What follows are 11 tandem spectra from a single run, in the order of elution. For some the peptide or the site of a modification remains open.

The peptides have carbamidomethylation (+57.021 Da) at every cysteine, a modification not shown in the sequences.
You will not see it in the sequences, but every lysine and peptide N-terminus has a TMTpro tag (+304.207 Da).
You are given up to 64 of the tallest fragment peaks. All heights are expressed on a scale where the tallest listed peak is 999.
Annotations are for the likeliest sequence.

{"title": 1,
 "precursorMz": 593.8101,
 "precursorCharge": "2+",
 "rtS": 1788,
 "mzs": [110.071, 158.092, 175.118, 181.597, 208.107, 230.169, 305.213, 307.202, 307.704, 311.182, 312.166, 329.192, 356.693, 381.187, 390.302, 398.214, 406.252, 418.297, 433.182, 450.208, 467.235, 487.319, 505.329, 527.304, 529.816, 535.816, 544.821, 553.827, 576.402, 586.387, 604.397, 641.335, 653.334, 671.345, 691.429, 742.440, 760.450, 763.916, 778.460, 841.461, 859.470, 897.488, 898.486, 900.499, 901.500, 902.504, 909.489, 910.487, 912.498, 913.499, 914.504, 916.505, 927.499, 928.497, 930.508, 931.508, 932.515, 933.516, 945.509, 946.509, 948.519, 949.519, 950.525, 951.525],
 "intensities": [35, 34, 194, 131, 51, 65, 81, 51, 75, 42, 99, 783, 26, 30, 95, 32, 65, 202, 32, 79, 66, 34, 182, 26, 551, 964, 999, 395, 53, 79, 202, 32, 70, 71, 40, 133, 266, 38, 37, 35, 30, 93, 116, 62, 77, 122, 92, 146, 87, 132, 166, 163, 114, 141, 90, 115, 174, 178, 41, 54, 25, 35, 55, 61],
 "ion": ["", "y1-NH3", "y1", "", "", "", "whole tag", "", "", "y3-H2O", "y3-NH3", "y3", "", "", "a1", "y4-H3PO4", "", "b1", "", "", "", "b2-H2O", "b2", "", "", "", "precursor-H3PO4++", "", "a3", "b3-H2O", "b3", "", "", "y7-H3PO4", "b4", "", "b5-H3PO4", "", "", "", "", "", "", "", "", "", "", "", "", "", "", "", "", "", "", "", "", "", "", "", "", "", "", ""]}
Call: ISVSS[+79.9663]PGR (prob. 99%)
Chemical formula: C41[13C]7H85N12[15N]2O18P
Precursor mass error: -1.9 ppm
Species: Mus musculus
Observed mass: 1185.606 Da

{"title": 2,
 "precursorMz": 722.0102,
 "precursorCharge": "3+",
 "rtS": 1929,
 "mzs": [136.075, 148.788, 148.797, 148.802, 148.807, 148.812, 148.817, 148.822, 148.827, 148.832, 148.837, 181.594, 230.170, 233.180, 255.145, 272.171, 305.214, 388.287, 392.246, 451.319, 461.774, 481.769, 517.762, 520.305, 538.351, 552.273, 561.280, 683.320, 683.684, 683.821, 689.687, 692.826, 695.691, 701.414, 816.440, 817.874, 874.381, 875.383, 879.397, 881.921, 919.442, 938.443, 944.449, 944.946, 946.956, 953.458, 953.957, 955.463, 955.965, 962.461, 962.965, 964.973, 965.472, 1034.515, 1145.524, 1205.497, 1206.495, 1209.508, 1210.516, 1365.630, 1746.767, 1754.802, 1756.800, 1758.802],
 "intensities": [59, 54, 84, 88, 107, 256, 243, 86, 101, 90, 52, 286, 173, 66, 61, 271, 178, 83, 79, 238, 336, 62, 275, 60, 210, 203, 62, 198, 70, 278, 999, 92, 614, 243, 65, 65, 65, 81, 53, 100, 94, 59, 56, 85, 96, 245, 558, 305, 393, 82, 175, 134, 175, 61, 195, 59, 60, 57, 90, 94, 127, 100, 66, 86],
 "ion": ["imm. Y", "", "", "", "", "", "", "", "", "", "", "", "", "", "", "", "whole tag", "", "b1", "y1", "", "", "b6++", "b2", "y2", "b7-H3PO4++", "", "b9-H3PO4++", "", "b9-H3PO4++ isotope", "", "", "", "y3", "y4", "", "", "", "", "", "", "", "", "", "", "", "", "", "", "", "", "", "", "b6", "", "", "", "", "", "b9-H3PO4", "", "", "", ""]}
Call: SQNREDS[+79.9663]FDYSK (prob. 99%)
Chemical formula: C77[13C]14H141N20[15N]4O34P
Precursor mass error: -2.0 ppm
Species: Mus musculus
Observed mass: 2163.009 Da

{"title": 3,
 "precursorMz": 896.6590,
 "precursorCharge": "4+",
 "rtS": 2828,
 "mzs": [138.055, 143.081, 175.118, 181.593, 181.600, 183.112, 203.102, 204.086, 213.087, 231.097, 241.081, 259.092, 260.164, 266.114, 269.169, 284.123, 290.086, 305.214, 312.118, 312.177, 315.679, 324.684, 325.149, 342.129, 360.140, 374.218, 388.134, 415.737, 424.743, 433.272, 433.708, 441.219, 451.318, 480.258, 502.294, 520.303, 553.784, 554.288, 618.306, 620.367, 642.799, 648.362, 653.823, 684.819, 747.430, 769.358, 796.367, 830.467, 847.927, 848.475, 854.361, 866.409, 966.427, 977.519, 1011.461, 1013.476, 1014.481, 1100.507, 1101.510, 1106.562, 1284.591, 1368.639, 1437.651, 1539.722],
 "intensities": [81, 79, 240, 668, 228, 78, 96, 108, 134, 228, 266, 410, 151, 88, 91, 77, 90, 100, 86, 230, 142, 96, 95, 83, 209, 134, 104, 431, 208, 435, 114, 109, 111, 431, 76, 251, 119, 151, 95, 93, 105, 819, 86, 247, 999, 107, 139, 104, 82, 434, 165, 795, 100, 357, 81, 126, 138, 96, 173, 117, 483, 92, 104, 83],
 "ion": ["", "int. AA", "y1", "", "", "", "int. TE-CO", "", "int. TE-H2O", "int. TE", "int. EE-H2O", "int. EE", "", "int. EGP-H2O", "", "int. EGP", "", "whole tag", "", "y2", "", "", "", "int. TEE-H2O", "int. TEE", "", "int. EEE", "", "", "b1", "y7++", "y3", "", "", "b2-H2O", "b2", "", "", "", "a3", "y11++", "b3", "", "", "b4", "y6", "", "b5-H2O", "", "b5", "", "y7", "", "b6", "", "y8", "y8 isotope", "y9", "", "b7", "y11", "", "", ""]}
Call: QSQVTEEEAAAAQTEGPST[+79.9663]PSSFPAQEEHR (prob. 50%) / QSQVTEEEAAAAQTEGPS[+79.9663]TPSSFPAQEEHR (prob. 30%) / QSQVTEEEAAAAQT[+79.9663]EGPSTPSSFPAQEEHR (prob. 20%)
Species: Mus musculus
Observed mass: 3582.607 Da

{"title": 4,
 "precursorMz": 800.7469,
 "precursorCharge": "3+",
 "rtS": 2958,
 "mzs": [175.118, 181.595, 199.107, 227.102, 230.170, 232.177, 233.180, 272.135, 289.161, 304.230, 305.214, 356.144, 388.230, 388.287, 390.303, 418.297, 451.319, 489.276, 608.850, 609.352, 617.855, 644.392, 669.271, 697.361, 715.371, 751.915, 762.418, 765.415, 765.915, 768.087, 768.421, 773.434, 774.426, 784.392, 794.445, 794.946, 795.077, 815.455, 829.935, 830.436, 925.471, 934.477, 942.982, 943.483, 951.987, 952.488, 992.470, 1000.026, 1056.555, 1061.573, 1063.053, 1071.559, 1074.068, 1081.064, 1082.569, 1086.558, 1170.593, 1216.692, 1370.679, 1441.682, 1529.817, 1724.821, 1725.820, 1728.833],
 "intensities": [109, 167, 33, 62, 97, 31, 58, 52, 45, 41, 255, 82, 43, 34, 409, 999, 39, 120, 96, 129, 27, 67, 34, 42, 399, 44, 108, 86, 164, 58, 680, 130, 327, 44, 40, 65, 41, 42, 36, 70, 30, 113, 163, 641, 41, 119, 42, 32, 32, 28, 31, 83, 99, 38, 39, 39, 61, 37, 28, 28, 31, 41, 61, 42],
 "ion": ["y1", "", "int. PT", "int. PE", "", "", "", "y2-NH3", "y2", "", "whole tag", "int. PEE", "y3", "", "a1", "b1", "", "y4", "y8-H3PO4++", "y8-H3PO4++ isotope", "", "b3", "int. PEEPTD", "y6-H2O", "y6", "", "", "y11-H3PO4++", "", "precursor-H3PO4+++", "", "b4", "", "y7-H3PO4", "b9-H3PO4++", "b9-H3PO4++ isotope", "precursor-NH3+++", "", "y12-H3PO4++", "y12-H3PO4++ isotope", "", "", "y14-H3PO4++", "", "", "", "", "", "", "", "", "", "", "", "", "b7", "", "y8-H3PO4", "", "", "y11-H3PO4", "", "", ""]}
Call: IPEEPTDKS[+79.9663]PETVNR (prob. 99%)
Chemical formula: C88[13C]14H169N22[15N]4O37P
Precursor mass error: -1.7 ppm
Species: Mus musculus
Observed mass: 2399.219 Da

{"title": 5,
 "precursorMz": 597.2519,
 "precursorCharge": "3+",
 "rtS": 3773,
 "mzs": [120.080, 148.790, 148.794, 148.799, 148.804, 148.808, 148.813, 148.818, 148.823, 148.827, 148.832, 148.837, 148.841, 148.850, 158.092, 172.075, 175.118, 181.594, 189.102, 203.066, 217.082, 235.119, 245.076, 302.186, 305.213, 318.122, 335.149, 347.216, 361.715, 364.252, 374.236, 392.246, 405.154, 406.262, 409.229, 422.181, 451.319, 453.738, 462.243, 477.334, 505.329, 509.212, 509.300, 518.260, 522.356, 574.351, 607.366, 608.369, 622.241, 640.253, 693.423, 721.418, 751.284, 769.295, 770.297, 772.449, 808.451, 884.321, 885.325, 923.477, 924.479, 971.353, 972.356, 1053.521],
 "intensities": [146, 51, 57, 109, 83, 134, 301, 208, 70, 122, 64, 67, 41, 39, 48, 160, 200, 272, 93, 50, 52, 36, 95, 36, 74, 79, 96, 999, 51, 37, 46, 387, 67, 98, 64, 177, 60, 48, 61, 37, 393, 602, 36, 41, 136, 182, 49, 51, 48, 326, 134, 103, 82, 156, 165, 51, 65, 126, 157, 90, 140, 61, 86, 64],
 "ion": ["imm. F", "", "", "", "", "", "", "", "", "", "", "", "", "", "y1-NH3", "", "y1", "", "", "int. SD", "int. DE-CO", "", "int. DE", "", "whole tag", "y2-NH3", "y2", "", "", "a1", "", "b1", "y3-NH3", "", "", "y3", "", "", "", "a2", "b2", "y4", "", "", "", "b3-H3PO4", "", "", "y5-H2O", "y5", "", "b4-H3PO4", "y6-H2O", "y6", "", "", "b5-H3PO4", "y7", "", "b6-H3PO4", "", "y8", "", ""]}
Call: SLS[+79.9663]FSDEMSSCR (prob. 95%)
Chemical formula: C63[13C]7H114N17[15N]2O29PS2
Precursor mass error: -2.6 ppm
Species: Mus musculus
Observed mass: 1788.734 Da

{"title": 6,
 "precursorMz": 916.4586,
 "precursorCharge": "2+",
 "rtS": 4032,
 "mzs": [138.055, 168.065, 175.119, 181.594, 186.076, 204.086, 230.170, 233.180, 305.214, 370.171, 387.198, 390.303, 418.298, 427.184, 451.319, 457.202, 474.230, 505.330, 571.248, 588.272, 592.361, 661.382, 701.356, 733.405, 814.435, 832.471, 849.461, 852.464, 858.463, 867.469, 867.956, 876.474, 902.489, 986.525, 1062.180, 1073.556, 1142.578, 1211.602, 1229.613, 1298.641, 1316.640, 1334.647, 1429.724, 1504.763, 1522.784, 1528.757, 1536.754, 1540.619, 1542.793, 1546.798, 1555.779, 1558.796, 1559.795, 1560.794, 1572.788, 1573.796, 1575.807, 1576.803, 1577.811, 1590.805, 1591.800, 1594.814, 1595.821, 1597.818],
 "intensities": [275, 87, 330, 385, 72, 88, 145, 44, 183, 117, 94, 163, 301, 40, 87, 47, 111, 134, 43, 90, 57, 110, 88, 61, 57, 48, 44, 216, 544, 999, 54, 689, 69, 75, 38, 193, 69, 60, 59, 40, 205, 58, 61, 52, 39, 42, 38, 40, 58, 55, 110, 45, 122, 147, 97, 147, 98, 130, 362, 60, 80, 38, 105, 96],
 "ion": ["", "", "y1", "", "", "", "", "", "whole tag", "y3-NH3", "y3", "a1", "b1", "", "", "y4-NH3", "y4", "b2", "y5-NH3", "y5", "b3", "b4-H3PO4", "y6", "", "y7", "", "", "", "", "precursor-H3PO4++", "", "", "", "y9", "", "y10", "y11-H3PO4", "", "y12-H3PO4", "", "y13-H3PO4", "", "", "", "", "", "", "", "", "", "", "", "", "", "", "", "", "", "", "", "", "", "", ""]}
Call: LSSS[+79.9663]SATLLNSPDR (prob. 95%)
Chemical formula: C67[13C]7H128N19[15N]2O30P
Precursor mass error: -1.2 ppm
Species: Mus musculus
Observed mass: 1830.903 Da

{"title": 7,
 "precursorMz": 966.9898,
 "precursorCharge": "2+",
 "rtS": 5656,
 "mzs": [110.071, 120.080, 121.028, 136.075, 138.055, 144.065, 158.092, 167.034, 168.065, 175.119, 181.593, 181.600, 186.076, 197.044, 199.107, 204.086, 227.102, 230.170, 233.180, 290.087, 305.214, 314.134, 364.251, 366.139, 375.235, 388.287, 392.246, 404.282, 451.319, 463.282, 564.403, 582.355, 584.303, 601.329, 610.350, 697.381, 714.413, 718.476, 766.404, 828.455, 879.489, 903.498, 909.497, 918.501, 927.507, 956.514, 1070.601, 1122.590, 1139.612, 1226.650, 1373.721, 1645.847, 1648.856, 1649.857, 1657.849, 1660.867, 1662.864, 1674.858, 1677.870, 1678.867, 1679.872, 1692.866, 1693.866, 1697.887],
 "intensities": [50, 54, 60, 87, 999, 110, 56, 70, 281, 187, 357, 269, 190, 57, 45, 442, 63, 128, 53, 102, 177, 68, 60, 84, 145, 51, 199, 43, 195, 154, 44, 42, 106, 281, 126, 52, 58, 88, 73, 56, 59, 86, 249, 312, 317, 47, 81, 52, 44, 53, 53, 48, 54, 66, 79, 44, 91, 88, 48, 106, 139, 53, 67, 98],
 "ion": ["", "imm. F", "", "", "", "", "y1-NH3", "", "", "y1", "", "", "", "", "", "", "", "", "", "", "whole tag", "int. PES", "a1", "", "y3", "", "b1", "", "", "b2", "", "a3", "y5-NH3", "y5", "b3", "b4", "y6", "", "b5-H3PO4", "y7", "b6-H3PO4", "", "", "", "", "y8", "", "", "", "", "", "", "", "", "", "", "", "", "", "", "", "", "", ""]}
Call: SAFSS[+79.9663]LQNIPESLR (prob. 95%)
Chemical formula: C75[13C]7H135N20[15N]2O29P
Precursor mass error: -1.4 ppm
Species: Mus musculus
Observed mass: 1931.965 Da

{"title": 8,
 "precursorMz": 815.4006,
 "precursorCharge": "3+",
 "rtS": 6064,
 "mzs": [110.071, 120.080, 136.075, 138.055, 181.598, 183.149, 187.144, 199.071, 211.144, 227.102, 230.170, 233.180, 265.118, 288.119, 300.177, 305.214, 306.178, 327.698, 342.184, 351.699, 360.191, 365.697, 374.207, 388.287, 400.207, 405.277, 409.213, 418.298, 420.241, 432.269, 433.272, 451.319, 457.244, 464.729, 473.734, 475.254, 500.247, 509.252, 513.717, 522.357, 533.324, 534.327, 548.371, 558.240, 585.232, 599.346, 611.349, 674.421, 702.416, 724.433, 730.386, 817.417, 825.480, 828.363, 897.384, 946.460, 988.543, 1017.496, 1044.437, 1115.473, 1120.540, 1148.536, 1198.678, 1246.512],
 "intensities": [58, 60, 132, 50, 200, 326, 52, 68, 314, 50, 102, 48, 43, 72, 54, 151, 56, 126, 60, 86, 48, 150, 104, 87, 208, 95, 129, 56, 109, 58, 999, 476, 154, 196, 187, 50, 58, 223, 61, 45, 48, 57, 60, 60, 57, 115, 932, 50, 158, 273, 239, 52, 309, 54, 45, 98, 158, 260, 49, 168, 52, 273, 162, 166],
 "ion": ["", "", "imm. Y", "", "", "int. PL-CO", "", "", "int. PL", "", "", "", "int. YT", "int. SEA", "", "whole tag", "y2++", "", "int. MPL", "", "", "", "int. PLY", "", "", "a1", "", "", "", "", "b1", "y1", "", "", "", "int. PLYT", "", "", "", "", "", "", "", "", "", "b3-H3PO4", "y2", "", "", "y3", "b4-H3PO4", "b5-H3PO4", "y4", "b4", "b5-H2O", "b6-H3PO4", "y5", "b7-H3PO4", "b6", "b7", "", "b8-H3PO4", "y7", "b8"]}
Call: QPS[+79.9663]MSEAMPLYTLCK (prob. 99%)
Chemical formula: C91[13C]14H173N20[15N]4O33PS3
Precursor mass error: -2.0 ppm
Species: Mus musculus
Observed mass: 2443.180 Da

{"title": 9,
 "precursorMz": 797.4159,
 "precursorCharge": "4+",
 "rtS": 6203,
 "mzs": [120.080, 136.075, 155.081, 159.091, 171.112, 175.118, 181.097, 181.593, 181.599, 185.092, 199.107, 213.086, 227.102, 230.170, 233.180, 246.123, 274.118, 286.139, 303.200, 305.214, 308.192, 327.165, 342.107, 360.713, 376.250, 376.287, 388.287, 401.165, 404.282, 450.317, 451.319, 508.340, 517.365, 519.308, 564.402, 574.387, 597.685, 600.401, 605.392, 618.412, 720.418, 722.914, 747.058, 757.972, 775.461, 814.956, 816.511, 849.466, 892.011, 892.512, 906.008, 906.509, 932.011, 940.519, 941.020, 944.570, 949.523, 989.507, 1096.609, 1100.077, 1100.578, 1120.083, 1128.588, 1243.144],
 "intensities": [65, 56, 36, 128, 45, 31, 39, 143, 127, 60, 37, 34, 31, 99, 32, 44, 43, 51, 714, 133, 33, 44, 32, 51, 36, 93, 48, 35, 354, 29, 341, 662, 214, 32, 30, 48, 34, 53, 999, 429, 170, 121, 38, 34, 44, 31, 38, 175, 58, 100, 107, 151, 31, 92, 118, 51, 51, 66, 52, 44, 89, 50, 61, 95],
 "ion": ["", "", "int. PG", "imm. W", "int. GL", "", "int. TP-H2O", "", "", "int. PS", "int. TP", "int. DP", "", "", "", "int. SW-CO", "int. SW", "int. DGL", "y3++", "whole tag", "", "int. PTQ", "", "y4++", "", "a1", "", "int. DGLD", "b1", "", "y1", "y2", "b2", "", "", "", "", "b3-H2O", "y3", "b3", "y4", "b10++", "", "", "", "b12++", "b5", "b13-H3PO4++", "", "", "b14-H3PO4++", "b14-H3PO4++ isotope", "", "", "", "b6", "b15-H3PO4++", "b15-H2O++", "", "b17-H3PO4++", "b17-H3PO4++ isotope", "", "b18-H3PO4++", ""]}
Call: VLTPTQVMNRPSS[+79.9663]ISWDGLDPGK (prob. 85%) / VLTPTQVMNRPS[+79.9663]SISWDGLDPGK (prob. 10%)
Chemical formula: C125[13C]14H227N32[15N]4O44PS
Precursor mass error: -3.0 ppm
Species: Mus musculus
Observed mass: 3185.634 Da

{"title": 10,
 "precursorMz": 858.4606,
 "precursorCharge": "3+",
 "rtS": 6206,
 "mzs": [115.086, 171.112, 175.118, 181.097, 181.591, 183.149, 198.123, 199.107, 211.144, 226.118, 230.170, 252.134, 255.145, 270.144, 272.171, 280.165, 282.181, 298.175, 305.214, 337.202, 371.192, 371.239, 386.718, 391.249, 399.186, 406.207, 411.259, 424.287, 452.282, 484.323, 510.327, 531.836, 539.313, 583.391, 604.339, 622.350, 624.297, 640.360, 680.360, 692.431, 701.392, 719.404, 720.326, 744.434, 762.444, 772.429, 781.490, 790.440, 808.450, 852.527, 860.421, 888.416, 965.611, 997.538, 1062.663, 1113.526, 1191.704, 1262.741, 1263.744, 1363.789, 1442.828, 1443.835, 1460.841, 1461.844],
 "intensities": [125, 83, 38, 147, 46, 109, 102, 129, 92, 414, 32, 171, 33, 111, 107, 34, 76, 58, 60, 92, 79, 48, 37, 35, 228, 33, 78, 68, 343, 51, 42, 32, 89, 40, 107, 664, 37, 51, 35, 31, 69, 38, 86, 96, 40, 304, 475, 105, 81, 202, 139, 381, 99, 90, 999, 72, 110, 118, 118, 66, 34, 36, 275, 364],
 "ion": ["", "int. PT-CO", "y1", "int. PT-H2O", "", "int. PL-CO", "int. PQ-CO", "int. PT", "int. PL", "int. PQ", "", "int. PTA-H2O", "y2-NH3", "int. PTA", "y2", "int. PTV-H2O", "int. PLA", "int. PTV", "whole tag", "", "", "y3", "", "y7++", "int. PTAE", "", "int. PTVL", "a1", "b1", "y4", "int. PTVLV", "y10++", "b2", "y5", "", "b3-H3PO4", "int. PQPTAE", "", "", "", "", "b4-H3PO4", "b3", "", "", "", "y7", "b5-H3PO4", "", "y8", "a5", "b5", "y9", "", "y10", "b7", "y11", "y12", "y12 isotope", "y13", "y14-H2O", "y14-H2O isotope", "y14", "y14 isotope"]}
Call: FST[+79.9663]PAPQPTAEPLAPTVLVPR (prob. 98%)
Chemical formula: C109[13C]7H187N26[15N]2O35P
Precursor mass error: -1.1 ppm
Species: Mus musculus
Observed mass: 2572.360 Da

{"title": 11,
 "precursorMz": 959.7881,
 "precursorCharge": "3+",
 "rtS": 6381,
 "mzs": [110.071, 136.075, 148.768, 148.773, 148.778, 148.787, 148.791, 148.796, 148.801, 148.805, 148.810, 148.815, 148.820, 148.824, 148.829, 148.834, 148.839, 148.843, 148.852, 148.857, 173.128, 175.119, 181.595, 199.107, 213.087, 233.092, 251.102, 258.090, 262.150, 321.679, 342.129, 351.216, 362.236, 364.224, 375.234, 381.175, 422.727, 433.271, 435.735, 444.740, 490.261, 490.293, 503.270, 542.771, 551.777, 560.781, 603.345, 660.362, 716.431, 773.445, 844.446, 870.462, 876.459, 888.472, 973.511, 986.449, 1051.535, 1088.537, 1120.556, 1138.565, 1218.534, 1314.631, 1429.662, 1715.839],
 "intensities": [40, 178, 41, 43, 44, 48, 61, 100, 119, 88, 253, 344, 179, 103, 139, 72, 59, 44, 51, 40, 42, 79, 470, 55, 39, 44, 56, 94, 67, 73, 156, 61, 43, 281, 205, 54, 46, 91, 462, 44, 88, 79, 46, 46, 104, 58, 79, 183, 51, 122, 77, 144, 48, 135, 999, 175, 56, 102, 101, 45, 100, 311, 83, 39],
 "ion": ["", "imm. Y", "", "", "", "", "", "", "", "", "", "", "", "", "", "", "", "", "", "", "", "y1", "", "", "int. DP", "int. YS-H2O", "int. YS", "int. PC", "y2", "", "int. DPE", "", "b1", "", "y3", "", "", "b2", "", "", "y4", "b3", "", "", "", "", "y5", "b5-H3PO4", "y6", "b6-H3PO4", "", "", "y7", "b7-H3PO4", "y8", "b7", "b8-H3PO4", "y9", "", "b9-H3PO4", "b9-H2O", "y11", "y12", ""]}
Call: GAGTS[+79.9663]LDYSLVDPEDPCILDISR (prob. 65%) / GAGT[+79.9663]SLDYSLVDPEDPCILDISR (prob. 30%)
Species: Mus musculus
Observed mass: 2876.342 Da

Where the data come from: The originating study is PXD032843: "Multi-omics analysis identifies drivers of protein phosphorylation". The sample comes from Mus musculus. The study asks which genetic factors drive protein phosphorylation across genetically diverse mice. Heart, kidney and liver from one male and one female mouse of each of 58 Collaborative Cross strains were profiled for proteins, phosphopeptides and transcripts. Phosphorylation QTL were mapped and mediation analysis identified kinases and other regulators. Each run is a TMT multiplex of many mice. Digestion: trypsin. The data were collected using HCD fragmentation.